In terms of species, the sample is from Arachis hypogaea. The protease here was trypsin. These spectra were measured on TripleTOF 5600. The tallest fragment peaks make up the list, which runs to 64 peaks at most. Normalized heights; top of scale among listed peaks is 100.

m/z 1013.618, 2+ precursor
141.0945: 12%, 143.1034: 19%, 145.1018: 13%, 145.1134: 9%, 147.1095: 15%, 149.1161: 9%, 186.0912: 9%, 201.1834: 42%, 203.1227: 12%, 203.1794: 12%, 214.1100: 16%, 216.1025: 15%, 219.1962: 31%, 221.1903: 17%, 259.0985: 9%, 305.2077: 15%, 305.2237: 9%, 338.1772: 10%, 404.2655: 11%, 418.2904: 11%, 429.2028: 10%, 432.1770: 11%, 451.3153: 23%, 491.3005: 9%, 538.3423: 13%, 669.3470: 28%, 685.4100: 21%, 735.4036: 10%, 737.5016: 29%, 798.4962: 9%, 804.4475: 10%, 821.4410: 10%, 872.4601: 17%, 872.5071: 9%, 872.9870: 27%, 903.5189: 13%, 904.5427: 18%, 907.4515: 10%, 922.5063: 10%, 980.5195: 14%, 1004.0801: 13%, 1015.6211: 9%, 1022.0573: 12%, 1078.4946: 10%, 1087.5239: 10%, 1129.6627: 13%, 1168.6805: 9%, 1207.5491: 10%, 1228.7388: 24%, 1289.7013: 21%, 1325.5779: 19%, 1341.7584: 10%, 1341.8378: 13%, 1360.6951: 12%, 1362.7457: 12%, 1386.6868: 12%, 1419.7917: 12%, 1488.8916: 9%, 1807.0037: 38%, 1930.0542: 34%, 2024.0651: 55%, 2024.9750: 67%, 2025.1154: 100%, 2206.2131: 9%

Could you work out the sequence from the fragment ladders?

Taking the precursor at m/z 1013.618 with its charge of 2+, we get a neutral mass of 2025.221 Da.

y ions read from the C-terminal end; the starting point is water plus a proton (19.018):
y1 451.3153: +432.2975 = K(+304.21)
y2 538.3423: +87.0270 = S
y3 685.4100: +147.0677 = F
y4 798.4962: +113.0862 = L/I
y ion 1289.7013: +491.2051 = residues left unassigned
The gap from the last y ion to the whole peptide (MH+) is 736.53, which corresponds to K(+304.21) with the terminal +304.21

Reading from the N-terminal end, the b series starts at a proton (1.007):
b1 737.5016: +736.4943 = K(+304.21) with the terminal +304.21
b3 1015.6211: +278.1195 = a gap that could be F + M
b4 1129.6627: +114.0416 = N
b5 1228.7388: +99.0761 = V
b6 1341.8378: +113.0990 = L/I
b7 1488.8916: +147.0538 = F
Remaining mass between the last b ion and MH+ - H2O: 519.33 = a gap that could be K(+304.21) + S

Partial sequence: [iTRAQ8plex]-K[iTRAQ8plex][278.1195]NVLFSK[iTRAQ8plex]. Each L may be isoleucine.

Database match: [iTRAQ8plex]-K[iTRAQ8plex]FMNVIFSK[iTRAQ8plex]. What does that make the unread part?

278.1195 Da is FM, whose residues add up to 278.109.
The peptide's calculated mass is 2025.221 Da.

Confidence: almost certain
What each peak is: y1 451.3153, y2 538.3423, y3 685.4100, b1 737.5016, y4 798.4962, b3 1015.6211, b4 1129.6627, b5 1228.7388, y8 1289.7013, b6 1341.8378, b7 1488.8916